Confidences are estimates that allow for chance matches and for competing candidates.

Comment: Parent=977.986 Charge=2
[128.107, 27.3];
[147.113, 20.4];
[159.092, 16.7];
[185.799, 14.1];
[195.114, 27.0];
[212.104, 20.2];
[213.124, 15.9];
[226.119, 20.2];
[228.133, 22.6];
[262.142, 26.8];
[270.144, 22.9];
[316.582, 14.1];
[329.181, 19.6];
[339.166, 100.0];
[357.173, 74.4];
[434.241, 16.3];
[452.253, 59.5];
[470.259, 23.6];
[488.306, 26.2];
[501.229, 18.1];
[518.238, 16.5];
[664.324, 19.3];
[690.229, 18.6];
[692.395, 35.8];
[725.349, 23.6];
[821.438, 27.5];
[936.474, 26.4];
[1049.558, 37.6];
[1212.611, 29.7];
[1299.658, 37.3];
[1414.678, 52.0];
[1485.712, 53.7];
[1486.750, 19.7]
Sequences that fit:
#1 (+42.01)-LGGSLADSYLDEGFLLDK, 90%
Modified residues: acetylation on the N-terminus
Formula: C88H135N19O31
Share of listed intensity explained: 78%
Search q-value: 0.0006
From protein: T-complex protein 1 subunit beta (Cct2, P80314)
Location: 205-222
Protein's organism: Mus musculus
Neutral mass: 1953.957 Da
Order not shown by the fragments: L1-G2, G13-F14
Fragment assignments:
128.107 → a1
147.113 → y1
195.114 → b2-H2O
213.124 → b2
262.142 → y2
270.144 → b3
329.181 → a4
339.166 → b4-H2O
357.173 → b4
452.253 → b5-H2O
470.259 → b5
488.306 → y4
692.395 → y6
725.349 → b8-H2O
821.438 → y7
936.474 → y8
1049.558 → y9
1212.611 → y10
1299.658 → y11
1414.678 → y12
1485.712 → y13

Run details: The sample was sourced from Mus musculus. Peptides were generated by digestion with trypsin. Peptide fragmentation: HCD.